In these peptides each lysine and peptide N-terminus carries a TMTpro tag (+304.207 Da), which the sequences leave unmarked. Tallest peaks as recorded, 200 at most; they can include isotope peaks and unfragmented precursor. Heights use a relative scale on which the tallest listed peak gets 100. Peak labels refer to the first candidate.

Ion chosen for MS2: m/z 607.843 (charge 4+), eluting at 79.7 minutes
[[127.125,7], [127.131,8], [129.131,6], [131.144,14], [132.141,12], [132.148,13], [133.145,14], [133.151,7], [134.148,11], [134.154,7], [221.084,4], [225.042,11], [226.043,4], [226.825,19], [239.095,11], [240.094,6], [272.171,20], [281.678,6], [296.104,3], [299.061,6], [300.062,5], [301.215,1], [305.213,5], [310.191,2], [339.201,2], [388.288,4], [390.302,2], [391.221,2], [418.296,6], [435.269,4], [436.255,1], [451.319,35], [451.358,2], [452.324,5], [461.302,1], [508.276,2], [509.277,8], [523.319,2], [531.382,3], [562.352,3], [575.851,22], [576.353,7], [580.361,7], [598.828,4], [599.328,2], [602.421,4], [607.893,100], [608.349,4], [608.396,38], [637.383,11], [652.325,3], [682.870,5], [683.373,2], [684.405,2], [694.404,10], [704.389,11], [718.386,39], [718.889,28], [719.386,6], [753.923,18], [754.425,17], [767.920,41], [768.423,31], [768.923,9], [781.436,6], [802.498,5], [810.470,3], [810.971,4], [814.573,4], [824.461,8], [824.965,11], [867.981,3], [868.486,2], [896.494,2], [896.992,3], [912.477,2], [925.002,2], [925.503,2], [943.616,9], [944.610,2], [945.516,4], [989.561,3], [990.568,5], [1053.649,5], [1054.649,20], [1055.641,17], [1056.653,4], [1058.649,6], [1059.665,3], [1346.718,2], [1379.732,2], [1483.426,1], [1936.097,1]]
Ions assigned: 451.319 is y1 +K, 580.361 is y2 +E, 637.383 is y3 +G, 694.404 is y4 +G, 781.436 is y5 +S, 391.221 is y5^2+, 436.255 is b1 +M, 652.325 is b3 +ES, 912.477 is b5 +FL, 598.828 is b7^2+ +QR, 682.870 is b9^2+ +PA, 718.386 is b10^2+ +A, 767.920 is b11^2+ +V, 824.461 is b12^2+ +L, 867.981 is b13^2+ +S, 896.494 is b14^2+ +G, 925.002 is b15^2+ +G, 562.352 is y2-H2O, 281.678 is y2-H2O^2+, 310.191 is y3-H2O^2+, 1346.718 is b9-H2O, 339.201 is int PAAV, 305.213 is tag ion, 127.125 is reporter, 127.131 is reporter, 129.131 is reporter, 131.144 is reporter, 132.141 is reporter, 132.148 is reporter, 133.145 is reporter, 133.151 is reporter, 134.148 is reporter, 134.154 is reporter, 452.324 is y1 13C, 599.328 is b7^2+ 13C, 683.373 is b9^2+ 13C, 718.889 is b10^2+ 13C, 719.386 is b10^2+ 13C2, 768.423 is b11^2+ 13C, 768.923 is b11^2+ 13C2, 824.965 is b12^2+ 13C, 868.486 is b13^2+ 13C, 896.992 is b14^2+ 13C, 925.503 is b15^2+ 13C
Rank 1: MESFLQRPAAVLSGGEK [high, 99%]
PTMs: only the fixed ones
Monoisotopic mass: 2427.3441 Da
Share of listed intensity explained: 47%
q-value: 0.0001
Neutral mass: 2427.343 Da
Residues the ladder does not order: E2-S3, F4-L5, Q6-R7, P8-A9
Another precursor seems to contribute: IIAVLEPR [z=2] - 272.171 is y2, 531.382 is b2, 602.421 is b3, 684.405 is y6, 814.573 is b5, 943.616 is b6

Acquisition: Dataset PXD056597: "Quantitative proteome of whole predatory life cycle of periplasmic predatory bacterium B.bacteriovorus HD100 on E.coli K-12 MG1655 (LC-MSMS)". Derived from Bdellovibrio bacteriovorus HD100. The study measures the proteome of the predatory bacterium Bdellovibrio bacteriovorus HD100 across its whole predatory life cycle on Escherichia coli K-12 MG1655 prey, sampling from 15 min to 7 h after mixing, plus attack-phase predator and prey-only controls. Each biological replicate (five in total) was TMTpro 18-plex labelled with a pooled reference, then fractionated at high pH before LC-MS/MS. Recorded for this sample: strain: HD100 and K-12 MG1655; material: cell pellet; genotype: wild type; medium: Ca/HEPES buffer. enzyme=trypsin. Mass spectrometer used: Orbitrap Fusion Lumos.